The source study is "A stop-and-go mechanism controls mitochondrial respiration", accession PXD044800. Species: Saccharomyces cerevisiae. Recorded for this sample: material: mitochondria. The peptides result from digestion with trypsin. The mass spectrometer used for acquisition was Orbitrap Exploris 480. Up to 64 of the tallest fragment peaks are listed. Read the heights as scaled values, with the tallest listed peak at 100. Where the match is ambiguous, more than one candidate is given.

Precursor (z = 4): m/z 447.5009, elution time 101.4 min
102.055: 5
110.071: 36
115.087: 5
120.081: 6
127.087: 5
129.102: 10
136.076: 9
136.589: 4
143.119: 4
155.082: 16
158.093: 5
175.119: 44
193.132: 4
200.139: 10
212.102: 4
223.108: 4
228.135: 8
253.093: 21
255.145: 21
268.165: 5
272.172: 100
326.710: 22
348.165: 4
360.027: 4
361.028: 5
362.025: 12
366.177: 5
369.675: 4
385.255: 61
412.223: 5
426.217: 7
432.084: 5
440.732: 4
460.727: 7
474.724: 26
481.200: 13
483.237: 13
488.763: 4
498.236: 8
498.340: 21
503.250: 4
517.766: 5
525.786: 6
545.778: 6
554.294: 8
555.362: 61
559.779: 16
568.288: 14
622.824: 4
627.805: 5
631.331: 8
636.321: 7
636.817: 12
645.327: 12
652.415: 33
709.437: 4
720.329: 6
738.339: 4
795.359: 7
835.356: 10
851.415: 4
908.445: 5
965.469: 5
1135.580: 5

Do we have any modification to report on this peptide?
No, none to report.

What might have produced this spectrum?
HDLDKEINLGPGILPR
Estimated confidence: 99%
Other possibilities: none close

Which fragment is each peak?
imm(E) 102.06
imm(H) 110.07
int(GP-28) 127.09
y2^2 136.59
int(GP) 155.08
y1-17 158.09
y1 175.12
y3^2 193.13
int(IN-28) 200.14
int(GPG) 212.10
int(IN) 228.14
b2 253.09
y2-17 255.15
int(LGP) 268.17
y2 272.17
y6^2 326.71
b3-18 348.17
b3 366.18
b6^2 369.68
y3 385.26
b7^2 426.22
b8-17^2 474.72
b4 481.20
b8^2 483.24
y4 498.34
y5 555.36
b10-17^2 559.78
b10^2 568.29
b12-18^2 636.32
b12-17^2 636.82
b12^2 645.33
y6 652.42
y7 709.44
b6-18 720.33
b6 738.34
b8 965.47
b10 1135.58

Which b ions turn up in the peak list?
b2, b3, b4, b6, b7, b8, b10 and b12.

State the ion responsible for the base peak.
m/z 272.172: y2, the last 2 residues (PR), charge 1+.

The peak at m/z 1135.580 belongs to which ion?
The peak at m/z 1135.580 is b10: the first 10 residues (HDLDKEINLG), charge 1+.

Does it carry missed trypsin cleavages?
1, on the C-terminal side of K5.